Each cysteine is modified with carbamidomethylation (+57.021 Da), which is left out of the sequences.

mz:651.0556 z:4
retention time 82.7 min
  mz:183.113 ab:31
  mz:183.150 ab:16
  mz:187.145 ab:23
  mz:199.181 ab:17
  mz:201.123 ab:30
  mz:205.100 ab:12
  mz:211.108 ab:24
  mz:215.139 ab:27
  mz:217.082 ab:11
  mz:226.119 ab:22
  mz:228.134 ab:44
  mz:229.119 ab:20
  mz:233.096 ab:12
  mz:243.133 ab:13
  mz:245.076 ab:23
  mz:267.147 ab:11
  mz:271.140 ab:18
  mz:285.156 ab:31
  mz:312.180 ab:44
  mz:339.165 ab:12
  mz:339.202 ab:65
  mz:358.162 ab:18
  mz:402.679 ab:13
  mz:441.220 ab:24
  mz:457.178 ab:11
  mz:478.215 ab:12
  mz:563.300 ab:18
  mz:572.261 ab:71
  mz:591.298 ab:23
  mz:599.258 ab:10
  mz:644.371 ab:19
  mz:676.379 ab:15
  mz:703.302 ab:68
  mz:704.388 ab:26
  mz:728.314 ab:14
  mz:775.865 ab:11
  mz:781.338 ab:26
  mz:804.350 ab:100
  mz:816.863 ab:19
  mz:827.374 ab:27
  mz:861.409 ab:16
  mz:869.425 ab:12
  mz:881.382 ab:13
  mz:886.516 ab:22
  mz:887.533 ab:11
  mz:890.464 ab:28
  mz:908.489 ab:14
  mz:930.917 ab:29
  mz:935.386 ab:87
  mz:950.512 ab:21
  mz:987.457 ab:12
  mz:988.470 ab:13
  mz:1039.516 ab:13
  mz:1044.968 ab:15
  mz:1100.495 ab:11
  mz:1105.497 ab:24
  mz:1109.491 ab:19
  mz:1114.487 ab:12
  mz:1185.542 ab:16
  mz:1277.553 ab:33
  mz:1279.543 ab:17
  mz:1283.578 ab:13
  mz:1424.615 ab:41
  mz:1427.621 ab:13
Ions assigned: [(312.18, "y2 +HR"), (441.22, "y3 +E"), (572.26, "y4 +M"), (703.30, "y5 +M"), (804.35, "y6 +T"), (402.68, "y6^2"), (935.39, "y7 +M"), (1105.50, "y9 +AV"), (1277.55, "y11 +GD"), (1424.62, "y12 +F"), (781.34, "y13^2 +H"), (816.86, "y14^2 +A"), (881.38, "y15^2 +E"), (930.92, "y16^2 +V"), (987.46, "y17^2 +I"), (1044.97, "y18^2 +D"), (1109.49, "y19^2 +E"), (228.13, "b2 +LN"), (285.16, "b3 +G"), (1100.50, "y19-18^2"), (211.11, "b2-17"), (267.15, "b3-18"), (775.87, "b15-17^2"), (201.12, "internal-VE-28"), (205.10, "internal-MT-28"), (217.08, "internal-ED-28"), (229.12, "internal-VE"), (233.10, "internal-MT"), (245.08, "internal-ED"), (271.14, "internal-NGV"), (358.16, "internal-EDI")]
Ranked matches: {"LNGVEDIVEAHFGDAVMTMMEHR": "very strong"}
Monoisotopic mass: 2600.1822 Da
Mass error: +4.3 ppm
Intensity explained: 60%
Backbone bonds with an ion: 18 of 22
Precursor neutral mass: 2600.193 Da
Order not fixed by the main ion series: L1-N2, G13-D14, A15-V16, H22-R23

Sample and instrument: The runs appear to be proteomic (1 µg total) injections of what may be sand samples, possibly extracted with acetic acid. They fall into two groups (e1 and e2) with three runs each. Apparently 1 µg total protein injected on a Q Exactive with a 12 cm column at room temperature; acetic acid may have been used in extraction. Cleavage enzyme: trypsin. The method of fragmentation was HCD.